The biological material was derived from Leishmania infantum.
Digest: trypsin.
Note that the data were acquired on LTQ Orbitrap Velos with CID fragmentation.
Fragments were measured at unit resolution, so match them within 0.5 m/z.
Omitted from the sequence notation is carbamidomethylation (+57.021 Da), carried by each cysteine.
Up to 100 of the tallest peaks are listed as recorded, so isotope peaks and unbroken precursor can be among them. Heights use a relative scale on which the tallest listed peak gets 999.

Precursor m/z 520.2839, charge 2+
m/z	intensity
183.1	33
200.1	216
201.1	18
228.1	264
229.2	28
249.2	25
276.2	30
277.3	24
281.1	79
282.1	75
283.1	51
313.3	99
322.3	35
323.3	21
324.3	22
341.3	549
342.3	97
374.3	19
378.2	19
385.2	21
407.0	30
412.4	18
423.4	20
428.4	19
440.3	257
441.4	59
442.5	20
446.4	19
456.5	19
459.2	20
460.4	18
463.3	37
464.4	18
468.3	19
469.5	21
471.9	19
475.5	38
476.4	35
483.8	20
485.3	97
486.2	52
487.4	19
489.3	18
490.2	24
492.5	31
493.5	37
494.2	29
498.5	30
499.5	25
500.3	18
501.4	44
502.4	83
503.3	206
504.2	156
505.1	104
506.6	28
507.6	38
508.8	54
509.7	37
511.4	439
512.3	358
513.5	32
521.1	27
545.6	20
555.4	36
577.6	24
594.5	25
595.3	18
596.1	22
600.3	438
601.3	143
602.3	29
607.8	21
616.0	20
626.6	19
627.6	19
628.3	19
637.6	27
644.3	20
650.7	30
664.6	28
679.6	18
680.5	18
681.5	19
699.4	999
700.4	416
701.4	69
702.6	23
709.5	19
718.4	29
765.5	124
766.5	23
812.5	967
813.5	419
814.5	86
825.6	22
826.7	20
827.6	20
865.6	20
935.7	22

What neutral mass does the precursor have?
1038.553 Da, where the mass equals 2 times (m/z − 1.00728).

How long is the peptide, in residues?
The peptide has 8 residues.

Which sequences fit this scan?
- NLLVDYFR | 0.99

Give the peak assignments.
200.1: a2, 228.1: b2, 313.3: a3, 322.3: y2, 324.3: b3-NH3, 341.3: b3, 440.3: b4, 441.4: b4 isotope, 485.3: y3, 511.4: prec-H2O++, 555.4: b5, 600.3: y4, 601.3: y4 isotope, 699.4: y5, 700.4: y5 isotope, 718.4: b6, 812.5: y6, 813.5: y6 isotope, 865.6: b7